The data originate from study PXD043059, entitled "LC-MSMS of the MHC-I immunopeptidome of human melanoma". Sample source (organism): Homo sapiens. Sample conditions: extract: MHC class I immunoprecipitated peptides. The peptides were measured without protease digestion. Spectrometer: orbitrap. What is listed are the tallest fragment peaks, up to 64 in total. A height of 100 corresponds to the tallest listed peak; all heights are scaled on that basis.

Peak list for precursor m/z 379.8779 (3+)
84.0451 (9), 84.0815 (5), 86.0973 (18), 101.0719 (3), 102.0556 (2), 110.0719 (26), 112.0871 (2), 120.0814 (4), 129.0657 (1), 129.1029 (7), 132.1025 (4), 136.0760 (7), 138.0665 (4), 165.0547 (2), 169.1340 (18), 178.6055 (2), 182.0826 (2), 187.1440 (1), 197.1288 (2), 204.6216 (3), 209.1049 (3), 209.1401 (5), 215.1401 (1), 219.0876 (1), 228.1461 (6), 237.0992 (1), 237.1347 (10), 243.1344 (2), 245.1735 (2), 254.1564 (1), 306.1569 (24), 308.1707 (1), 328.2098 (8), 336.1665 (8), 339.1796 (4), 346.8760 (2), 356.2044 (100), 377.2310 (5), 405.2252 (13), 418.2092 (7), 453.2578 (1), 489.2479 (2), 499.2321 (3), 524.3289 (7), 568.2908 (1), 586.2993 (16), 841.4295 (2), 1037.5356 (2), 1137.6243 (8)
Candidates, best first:
1) RAQPVPAHVY (confidence 99%)
Modified residues: none | Mass error: +2.5 ppm | Bond coverage: 7 of 9 | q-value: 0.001 | Organism: Homo sapiens | Precursor neutral mass: 1136.612 Da | Order not shown by the fragments: R1-A2, H8-V9
Fragment matches:
84.0451 9 imm. Q-NH3
84.0815 5 ?
86.0973 18 ?
101.0719 3 imm. Q
102.0556 2 ?
110.0719 26 imm. H
112.0871 2 imm. R-NH3
120.0814 4 ?
129.0657 1 ?
129.1029 7 ?
132.1025 4 ?
136.0760 7 imm. Y
138.0665 4 ?
165.0547 2 ?
169.1340 18 PV-CO internal
178.6055 2 b3^2
182.0826 2 y1
187.1440 1 ?
197.1288 2 PV internal
204.6216 3 ?
209.1049 3 AH internal
209.1401 5 HV-CO internal
215.1401 1 ?
219.0876 1 ?
228.1461 6 b2
237.0992 1 ?
237.1347 10 HV internal
243.1344 2 ?
245.1735 2 ?
254.1564 1 ?
306.1569 24 PAH internal
308.1707 1 AHV internal
328.2098 8 a3
336.1665 8 ?
339.1796 4 b3-NH3
346.8760 2 ?
356.2044 100 b3
377.2310 5 ?
405.2252 13 VPAH internal
418.2092 7 y3
453.2578 1 b4
489.2479 2 y4
499.2321 3 ?
524.3289 7 ?
568.2908 1 ?
586.2993 16 y5
841.4295 2 ?
1037.5356 2 ?
1137.6243 8 p